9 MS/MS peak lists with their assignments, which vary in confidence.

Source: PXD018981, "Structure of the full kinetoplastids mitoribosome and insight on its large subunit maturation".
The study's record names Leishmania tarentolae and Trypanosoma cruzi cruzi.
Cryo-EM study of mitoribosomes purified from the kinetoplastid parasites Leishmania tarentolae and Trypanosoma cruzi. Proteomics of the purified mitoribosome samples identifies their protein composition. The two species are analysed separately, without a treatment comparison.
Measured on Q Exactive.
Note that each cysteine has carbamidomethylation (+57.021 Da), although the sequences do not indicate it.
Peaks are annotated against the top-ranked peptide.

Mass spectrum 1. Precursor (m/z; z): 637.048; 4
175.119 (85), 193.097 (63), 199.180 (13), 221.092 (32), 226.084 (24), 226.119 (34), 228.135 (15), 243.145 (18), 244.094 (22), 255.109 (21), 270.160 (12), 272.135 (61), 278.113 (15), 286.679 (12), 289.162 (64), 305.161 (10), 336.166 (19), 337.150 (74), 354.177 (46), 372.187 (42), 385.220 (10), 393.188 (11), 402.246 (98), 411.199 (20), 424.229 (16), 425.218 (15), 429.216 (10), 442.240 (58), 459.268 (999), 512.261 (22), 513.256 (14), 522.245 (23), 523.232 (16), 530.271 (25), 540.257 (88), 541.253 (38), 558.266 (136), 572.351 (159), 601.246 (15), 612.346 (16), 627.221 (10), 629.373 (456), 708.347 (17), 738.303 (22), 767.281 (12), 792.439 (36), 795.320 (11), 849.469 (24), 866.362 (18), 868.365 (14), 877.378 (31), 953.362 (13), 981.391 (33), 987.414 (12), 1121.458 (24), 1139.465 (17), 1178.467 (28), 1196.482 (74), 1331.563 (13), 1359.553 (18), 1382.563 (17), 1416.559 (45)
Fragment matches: no assignments
Putative IDs: no reliable match

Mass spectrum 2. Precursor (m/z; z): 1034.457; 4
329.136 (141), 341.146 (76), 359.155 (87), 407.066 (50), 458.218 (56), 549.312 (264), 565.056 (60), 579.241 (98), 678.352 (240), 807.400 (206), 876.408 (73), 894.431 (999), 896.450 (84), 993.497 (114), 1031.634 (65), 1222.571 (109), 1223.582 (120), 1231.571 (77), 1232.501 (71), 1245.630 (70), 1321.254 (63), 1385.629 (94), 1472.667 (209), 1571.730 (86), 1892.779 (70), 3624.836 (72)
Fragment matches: no assignments
Putative IDs: unassigned

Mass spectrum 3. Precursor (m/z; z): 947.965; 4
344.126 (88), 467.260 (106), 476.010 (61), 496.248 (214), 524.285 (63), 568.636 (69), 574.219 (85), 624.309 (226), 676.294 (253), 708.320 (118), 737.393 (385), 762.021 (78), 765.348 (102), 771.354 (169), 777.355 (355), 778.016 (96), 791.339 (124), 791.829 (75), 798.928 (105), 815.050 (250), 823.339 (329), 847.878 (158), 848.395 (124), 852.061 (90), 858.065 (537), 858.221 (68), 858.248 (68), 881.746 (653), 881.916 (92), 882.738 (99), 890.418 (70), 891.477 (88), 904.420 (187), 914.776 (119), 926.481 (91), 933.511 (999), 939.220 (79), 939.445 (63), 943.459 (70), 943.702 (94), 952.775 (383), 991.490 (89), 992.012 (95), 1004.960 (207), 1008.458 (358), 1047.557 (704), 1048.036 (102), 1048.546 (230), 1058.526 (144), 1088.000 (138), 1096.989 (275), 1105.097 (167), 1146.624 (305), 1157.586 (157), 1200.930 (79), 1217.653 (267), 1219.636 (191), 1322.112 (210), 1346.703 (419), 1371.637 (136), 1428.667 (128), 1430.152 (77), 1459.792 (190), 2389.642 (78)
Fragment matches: no assignments
Putative IDs: no peptide assigned

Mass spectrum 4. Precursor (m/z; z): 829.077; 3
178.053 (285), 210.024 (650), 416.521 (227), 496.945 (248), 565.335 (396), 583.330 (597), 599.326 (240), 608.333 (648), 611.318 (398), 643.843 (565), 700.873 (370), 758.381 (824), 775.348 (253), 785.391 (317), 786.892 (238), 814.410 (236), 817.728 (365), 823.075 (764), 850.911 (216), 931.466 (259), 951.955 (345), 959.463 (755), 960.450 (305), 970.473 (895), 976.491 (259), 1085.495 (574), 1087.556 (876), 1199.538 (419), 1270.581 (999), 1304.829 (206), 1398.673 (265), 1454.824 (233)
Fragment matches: no assignments
Putative IDs: no reliable match

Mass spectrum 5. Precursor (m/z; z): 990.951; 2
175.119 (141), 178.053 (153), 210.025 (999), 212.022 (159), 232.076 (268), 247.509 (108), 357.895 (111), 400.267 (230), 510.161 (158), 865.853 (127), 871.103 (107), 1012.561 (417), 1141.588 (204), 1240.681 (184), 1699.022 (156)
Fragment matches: no assignments
Putative IDs: no reliable match

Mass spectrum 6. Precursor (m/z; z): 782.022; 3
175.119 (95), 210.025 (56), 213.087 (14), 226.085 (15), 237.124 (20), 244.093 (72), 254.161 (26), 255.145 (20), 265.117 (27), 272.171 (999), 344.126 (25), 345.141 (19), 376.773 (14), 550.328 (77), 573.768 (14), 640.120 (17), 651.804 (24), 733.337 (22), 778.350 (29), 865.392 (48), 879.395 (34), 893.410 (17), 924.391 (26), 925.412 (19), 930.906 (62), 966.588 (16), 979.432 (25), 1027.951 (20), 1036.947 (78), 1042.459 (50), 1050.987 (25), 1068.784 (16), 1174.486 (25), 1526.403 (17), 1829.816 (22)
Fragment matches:
y1: 175.119
int. PD: 213.087
b2-18: 226.085
int. YT-28: 237.124
b2: 244.093
y2-18: 254.161
y2-17: 255.145
int. YT: 265.117
y2: 272.171
int. MPD: 344.126
b3: 345.141
b11^2: 651.804
b12^2: 733.337
y6: 778.350
b14^2: 865.392
y7: 879.395
b8: 924.391
b15^2: 930.906
b16^2: 979.432
b17-18^2: 1027.951
b17^2: 1036.947
y8: 1042.459
y17^2: 1050.987
b10: 1174.486
Putative IDs: {"DQTCGPHKSYKYTYMPDPR": "99%"}
Molecular formula: C102H150N28O32S2
Theoretical neutral mass: 2343.0412 Da
Order taken from the database: D1-Q2, C4-K8, S9-Y10

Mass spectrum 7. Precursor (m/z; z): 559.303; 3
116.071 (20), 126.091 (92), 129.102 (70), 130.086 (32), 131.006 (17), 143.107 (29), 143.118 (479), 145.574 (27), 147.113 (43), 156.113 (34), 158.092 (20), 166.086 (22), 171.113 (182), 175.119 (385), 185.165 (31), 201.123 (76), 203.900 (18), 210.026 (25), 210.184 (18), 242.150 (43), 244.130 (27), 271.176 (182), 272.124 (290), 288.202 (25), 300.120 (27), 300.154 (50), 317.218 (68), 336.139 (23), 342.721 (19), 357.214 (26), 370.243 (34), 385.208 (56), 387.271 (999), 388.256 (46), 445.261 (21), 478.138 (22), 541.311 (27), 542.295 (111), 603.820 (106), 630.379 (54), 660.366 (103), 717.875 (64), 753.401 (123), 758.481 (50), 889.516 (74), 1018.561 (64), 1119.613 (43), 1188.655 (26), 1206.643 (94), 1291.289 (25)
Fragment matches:
K(ac)-17 immonium: 126.091
y1-18: 129.102
y1-17: 130.086
a2: 143.118
y1: 147.113
b2: 171.113
b3: 242.150
int. LAD: 300.154
y2: 317.218
y3-18: 370.243
y3: 388.256
y7^2: 445.261
y10^2: 603.820
y5: 630.379
y11^2: 660.366
y12^2: 717.875
y13^2: 753.401
y6: 758.481
y7: 889.516
y8: 1018.561
y9: 1119.613
y10: 1206.643
Putative IDs: {"GLADISTEMKELAK[Acetyl]K": "99%"}
Molecular formula: C72H126N18O25S
Theoretical neutral mass: 1674.8862 Da
Order taken from the database: G1-L2, E11-L12

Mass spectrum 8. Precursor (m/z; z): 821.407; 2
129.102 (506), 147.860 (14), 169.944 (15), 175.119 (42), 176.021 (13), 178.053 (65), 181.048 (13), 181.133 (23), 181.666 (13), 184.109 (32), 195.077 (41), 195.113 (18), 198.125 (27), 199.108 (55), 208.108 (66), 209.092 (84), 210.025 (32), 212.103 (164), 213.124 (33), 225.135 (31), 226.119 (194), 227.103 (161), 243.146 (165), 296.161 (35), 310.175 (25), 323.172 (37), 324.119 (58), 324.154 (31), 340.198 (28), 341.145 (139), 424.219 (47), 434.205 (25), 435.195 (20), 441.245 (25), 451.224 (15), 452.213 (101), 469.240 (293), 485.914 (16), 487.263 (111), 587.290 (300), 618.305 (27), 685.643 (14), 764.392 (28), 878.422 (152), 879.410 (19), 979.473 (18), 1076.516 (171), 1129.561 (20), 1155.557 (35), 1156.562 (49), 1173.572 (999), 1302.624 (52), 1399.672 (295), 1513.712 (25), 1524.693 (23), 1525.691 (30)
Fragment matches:
y1: 175.119
int. NP-28: 184.109
int. PP: 195.113
int. PT: 199.108
int. PE-18: 209.092
int. NP: 212.103
b2-18: 225.135
b2-17: 226.119
int. PE: 227.103
b2: 243.146
int. PPT: 296.161
b3-17: 323.172
int. PEP: 324.154
b3: 340.198
int. NPE: 341.145
a4: 441.245
b4-17: 452.213
b4: 469.240
y4: 487.263
y10^2: 587.290
b7: 764.392
y7: 878.422
y8: 979.473
y9: 1076.516
b10: 1155.557
b10 isotope: 1156.562
y10: 1173.572
y11: 1302.624
y12: 1399.672
y13: 1513.712
Putative IDs: {"KNPEPPTPFM[Oxidation]PSQR": "98%"}
Molecular formula: C72H112N20O22S
Theoretical neutral mass: 1640.7981 Da
Order taken from the database: P8-M10, P11-Q13

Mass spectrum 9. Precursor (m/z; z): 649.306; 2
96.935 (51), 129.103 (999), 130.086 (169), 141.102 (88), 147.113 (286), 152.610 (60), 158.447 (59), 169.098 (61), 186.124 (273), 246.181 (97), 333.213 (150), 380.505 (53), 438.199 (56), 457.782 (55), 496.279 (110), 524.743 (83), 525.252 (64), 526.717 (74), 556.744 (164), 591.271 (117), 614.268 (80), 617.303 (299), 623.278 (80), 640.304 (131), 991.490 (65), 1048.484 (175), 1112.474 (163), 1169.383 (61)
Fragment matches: no assignments
Putative IDs: not identified